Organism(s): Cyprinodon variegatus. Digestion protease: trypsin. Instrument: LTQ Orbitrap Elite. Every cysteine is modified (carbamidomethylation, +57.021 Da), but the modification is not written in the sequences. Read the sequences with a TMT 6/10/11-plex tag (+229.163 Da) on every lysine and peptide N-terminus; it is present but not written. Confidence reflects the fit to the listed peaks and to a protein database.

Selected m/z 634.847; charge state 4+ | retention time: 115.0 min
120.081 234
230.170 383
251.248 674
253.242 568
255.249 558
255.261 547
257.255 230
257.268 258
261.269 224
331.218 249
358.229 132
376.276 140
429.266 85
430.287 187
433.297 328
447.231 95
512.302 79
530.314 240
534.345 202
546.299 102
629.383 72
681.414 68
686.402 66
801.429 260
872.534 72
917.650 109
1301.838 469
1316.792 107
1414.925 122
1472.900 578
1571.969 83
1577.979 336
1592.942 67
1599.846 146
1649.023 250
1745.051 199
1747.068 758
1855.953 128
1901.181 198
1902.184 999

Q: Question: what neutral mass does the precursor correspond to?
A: It is 2535.359 Da, since (m/z − 1.00728) × 4 gives that value.

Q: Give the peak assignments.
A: 120.081 -> imm(F), 230.170 -> whole tag, 358.229 -> b1, 376.276 -> y1, 429.266 -> b2, 433.297 -> y2, 512.302 -> b3-H2O, 530.314 -> b3, 534.345 -> y3, 546.299 -> y13^3, 629.383 -> b4, 681.414 -> y4, 686.402 -> b5, 801.429 -> b6, 1855.953 -> b16

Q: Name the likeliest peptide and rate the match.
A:
1. QATVGDVNTARPGMLDFTGK - 0.99

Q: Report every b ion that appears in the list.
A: b1, b2, b3, b4, b5, b6 and b16.

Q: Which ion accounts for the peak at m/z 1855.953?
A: m/z: 1855.953 | Ion: b16 | Description: the first 16 residues (QATVGDVNTARPGMLD), charge 1+